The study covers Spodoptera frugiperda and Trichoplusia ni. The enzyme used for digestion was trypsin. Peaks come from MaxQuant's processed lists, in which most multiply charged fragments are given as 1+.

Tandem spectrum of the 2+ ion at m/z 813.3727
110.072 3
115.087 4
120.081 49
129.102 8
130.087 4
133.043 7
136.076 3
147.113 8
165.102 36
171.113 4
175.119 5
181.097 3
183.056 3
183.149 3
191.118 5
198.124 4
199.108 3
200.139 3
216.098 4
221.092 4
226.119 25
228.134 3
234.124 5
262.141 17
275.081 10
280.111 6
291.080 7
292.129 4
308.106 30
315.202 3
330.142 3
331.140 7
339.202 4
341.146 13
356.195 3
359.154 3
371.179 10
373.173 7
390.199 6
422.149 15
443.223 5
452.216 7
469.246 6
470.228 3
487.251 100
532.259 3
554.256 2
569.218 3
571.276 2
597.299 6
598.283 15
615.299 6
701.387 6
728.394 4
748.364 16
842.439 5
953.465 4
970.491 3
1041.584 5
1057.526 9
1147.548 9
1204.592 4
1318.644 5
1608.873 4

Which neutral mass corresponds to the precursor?
Computed: 1624.731 Da. Method: (m/z − 1.00728) × 2.

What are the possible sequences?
{"FC[+57.0215]NFSQNLQPQDK": 0.99}

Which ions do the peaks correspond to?
m/z 120.08: immonium F
m/z 129.10: y1-H2O
m/z 130.09: y1-NH3
m/z 133.04: immonium C(cam)
m/z 147.11: y1
m/z 198.12: QP-CO internal
m/z 200.14: NL-CO internal
m/z 216.10: SQ internal
m/z 226.12: QP internal
m/z 228.13: NL internal
m/z 262.14: y2
m/z 275.08: C[+57.0215]N internal
m/z 280.11: a2
m/z 308.11: b2
m/z 330.14: SQN internal
m/z 339.20: LQP internal
m/z 341.15: PQD internal
m/z 356.20: QNL internal
m/z 373.17: y3-NH3
m/z 390.20: y3
m/z 422.15: b3
m/z 443.22: SQNL internal
m/z 470.23: y4-NH3
m/z 487.25: y4
m/z 569.22: b4
m/z 597.30: y5-H2O
m/z 598.28: y5-NH3
m/z 728.39: y6
m/z 842.44: y7
m/z 953.47: y8-NH3
m/z 970.49: y8
m/z 1057.53: y9
m/z 1204.59: y10
m/z 1318.64: y11

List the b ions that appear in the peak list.
b2, b3 and b4.

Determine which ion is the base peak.
m/z 487.251 represents y4, namely the last 4 residues (PQDK), charge 1+.